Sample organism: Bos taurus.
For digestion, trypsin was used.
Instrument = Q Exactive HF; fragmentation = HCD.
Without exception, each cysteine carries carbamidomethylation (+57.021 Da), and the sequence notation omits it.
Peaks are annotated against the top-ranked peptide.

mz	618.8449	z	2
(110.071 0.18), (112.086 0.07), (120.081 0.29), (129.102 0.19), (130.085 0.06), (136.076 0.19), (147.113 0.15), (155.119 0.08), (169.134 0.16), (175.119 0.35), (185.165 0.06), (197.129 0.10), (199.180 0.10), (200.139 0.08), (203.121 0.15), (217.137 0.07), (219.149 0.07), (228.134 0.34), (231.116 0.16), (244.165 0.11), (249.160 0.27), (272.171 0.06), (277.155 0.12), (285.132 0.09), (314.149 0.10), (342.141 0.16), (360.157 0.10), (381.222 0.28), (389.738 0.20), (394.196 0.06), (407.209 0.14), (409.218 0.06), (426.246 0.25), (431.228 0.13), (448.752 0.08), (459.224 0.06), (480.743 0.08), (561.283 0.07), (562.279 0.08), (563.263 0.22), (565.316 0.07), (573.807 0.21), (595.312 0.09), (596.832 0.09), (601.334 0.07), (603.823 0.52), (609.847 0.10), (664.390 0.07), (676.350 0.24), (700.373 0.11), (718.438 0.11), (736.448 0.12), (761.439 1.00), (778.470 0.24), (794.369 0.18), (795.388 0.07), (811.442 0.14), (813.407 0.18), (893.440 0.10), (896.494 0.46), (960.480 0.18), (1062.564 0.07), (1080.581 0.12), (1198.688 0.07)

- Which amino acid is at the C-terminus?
  Arginine, i.e. R.

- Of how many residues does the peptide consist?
  A total of 11 residues.

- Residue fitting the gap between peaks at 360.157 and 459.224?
  The gap is 99.067, which matches valine (V), residue mass 99.068.

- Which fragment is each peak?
  y7-NH3 (761.439), y1 (175.119), imm F (120.081), y7-NH3(2+) (381.222), y4 (426.246), y7 (778.470), y7(2+) (389.738), b3-H2O (342.141), b7 (811.442), a4 (431.228), b3 (360.157), prec-H2O(2+) (609.847), y6-NH3 (664.390), y5-NH3 (565.316), b10 (1062.564), imm R-NH3 (112.086), y2 (272.171), b4 (459.224), y4-NH3 (409.218)

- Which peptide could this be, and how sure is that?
  (pyro)-QTFVPVRPGPR
Posterior probability: 0.99
Other contenders: none

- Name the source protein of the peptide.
  Protein-glutamine gamma-glutamyltransferase K (TGM1, F1MBB7), residues 785 to 795.

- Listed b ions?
  b3, b4, b7 and b10.

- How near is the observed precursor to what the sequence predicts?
  Since the calculated m/z is 618.8460, the error works out to -1.8 ppm.

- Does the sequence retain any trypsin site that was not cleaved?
  None.